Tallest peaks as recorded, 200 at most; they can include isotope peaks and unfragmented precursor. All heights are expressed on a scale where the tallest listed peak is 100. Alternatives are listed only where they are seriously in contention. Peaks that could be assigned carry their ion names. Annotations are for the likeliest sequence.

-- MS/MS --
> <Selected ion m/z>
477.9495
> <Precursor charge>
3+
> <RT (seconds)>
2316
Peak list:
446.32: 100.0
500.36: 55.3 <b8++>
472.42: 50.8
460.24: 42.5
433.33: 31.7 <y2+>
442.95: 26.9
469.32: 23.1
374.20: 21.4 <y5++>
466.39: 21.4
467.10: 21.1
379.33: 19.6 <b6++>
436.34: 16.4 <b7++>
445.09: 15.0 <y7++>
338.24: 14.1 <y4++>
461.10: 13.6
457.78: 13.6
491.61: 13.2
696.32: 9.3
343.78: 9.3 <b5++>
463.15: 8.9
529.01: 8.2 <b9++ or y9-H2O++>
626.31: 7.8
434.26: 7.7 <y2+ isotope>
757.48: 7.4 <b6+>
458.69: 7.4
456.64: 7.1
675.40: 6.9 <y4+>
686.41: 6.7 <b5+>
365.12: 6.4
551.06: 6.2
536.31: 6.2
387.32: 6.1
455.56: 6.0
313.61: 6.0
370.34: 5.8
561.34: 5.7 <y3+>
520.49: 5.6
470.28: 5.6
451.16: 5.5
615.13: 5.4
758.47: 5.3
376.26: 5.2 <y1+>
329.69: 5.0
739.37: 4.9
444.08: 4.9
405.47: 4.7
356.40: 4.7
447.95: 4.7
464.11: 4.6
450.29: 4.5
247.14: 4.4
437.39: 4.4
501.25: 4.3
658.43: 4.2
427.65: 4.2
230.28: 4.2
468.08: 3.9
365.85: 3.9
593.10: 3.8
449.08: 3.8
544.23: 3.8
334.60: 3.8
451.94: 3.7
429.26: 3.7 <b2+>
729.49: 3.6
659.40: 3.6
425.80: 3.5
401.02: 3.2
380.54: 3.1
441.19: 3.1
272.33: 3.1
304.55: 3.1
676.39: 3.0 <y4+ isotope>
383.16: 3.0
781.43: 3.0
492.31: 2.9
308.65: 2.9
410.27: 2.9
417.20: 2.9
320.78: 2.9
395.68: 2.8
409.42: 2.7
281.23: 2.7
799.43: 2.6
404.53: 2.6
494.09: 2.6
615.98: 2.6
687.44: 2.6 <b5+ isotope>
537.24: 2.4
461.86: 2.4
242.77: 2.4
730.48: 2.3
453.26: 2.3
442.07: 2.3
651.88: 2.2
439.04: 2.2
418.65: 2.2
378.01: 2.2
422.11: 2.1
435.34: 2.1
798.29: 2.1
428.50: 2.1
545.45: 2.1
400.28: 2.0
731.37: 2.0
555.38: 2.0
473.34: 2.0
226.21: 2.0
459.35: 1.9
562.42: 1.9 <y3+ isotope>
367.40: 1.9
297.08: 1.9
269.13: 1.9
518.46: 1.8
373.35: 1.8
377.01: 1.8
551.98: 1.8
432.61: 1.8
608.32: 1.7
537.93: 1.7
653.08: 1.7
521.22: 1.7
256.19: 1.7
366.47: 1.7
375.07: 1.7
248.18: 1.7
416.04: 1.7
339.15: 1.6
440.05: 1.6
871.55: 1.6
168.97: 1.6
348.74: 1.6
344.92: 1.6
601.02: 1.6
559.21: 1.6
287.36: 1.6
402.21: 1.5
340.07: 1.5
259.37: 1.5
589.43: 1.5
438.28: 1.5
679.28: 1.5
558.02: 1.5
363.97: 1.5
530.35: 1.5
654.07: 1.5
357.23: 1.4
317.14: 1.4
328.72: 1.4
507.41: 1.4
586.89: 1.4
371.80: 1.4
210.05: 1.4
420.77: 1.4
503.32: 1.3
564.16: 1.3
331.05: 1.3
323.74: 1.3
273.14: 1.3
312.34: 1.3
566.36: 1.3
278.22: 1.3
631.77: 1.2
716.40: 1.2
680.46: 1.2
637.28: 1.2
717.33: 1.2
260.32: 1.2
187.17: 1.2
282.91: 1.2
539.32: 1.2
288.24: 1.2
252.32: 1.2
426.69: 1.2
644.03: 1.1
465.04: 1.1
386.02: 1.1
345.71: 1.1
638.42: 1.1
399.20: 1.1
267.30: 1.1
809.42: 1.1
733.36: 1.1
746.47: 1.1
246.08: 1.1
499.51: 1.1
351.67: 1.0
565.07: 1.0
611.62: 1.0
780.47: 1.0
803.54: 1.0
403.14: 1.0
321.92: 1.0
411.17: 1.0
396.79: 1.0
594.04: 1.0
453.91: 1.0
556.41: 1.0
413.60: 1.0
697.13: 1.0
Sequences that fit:
  K(+229.16)ADAAANQGK(+229.16), probability 80%
  (+229.16)-KADAAANQGK(+229.16), probability 5%
From protein: Ribosome-binding protein 1 (RRBP1, Q9P2E9)
Location: 589-598
Organism: Homo sapiens
Measured neutral mass: 1430.827 Da

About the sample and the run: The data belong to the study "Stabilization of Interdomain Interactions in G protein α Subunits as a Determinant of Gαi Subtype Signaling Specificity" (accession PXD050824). Material from Homo sapiens was analysed. Proteins were digested with trypsin. Run on Orbitrap Fusion, fragmented with CID. Low-resolution MS/MS; allow 0.5 m/z on fragment masses.